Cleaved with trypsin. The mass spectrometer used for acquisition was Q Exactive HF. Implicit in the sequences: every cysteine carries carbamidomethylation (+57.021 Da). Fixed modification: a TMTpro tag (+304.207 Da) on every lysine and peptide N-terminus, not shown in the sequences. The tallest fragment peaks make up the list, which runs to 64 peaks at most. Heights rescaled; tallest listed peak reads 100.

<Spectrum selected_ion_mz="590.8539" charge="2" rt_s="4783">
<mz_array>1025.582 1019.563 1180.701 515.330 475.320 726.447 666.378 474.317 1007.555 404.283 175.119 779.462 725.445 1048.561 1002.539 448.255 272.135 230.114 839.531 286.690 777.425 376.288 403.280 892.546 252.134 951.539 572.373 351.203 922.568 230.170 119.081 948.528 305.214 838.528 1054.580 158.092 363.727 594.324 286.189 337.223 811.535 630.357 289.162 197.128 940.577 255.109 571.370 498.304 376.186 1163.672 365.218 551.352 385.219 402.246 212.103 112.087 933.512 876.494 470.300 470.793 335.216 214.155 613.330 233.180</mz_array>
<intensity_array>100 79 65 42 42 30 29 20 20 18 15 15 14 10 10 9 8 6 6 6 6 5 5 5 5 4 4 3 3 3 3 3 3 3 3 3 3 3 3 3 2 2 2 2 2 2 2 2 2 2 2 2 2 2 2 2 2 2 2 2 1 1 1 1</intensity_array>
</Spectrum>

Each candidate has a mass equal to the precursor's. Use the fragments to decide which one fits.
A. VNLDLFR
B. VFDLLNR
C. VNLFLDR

Best fit: B
The b and y ions that match come to 3 for A, 11 for B and 3 for C.

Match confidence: 99%
Labelled peaks:
- precursor+, 1180.701
- y4+, 515.330
- b3+, 666.378
- b1+, 404.283
- y1+, 175.119
- b4+, 779.462
- y2-NH3+, 272.135
- y6+, 777.425
- a1+, 376.288
- b5+, 892.546
- tag ion, 305.214
- y1-NH3+, 158.092
- y5+, 630.357
- y2+, 289.162
- y4-NH3+, 498.304
- internal-FDL, 376.186
- b2+, 551.352
- y3-NH3+, 385.219
- y3+, 402.246
- Imm-R-NH3, 112.087
- y5-NH3+, 613.330